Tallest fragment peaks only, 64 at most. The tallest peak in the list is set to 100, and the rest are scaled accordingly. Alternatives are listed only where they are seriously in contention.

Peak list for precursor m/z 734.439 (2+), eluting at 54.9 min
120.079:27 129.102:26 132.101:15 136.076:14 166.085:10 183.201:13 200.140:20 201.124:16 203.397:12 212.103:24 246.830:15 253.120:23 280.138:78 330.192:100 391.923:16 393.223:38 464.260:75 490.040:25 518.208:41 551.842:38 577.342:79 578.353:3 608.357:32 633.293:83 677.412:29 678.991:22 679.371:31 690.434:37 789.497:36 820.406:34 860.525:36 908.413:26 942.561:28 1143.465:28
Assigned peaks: 166.085 = y1 | 253.120 = y2 | 679.371 = y6 | 280.138 = b3 | 393.223 = b4 | 464.260 = b5 | 577.342 = b6 | 690.434 = b7 | 789.497 = b8 | 860.525 = b9 | 551.842 = b11(2+) | 200.140 = int AK | 201.124 = int IS | 120.079 = imm(F)
Leading candidate: AAHLALLVAKNISF, very strong
Modified residues: none; Molecular formula: C69H114N18O17; Calculated monoisotopic mass: 1466.8609 Da; Backbone bonds with an ion: 10 of 13; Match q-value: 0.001; Protein's organism: Homo sapiens; Observed mass: 1466.863 Da

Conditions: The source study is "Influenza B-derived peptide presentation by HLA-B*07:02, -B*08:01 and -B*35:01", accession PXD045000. Source organism: Homo sapiens. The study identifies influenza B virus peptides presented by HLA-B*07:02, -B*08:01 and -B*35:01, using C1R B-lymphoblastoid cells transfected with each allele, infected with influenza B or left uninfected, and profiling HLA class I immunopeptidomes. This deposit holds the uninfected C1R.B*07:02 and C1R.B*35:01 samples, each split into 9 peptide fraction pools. The sample: strain: C1R.B*07:02; material: B-lymphoblastoid cells; genotype: transfected with HLA-B*07:02; treatment: uninfected; extract: HLA class I peptides immunopurified with W6/32 antibody; fraction: pool 5. Enzyme: none (no digestion step). Instrument of acquisition: Q Exactive.